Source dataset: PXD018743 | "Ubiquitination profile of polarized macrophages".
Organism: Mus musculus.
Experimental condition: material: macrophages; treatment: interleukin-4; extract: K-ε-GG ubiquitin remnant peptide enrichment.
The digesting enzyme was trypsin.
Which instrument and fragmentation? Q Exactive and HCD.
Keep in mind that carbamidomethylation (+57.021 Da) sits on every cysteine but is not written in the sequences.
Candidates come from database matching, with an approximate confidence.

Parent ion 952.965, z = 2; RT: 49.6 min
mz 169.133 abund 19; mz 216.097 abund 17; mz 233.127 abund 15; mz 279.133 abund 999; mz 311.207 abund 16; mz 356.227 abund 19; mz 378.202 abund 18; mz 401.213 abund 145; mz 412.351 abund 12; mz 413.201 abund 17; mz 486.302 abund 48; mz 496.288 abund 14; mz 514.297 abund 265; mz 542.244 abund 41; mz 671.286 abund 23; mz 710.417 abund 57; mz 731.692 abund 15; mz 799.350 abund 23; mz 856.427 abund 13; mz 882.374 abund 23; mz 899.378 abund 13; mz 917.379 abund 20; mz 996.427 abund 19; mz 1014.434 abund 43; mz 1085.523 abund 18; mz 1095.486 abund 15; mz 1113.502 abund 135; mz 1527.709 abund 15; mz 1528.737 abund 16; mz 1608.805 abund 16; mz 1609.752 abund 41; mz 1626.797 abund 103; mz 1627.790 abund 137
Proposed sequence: TGK(+114.04)IPVTDEEQTNVPY (prob. 90%)
Theoretical neutral mass: 1903.9163 Da
Share of listed intensity explained: 81%
Source protein: Thioredoxin reductase 1, cytoplasmic (Txnrd1, Q9JMH6)
Position in protein: 427-442
Organism: Mus musculus
Measured neutral mass: 1903.915 Da
What each peak is: internal TN 216.097, y2 279.133, internal K(+114.04)I 356.227, y3 378.202, b3 401.213, internal PVTD 413.201, a4 486.302, b4-H2O 496.288, b4 514.297, internal PVTDE 542.244, internal PVTDEE 671.286, b6 710.417, b14-NH3 1609.752, b14 1626.797, b14 iso1 1627.790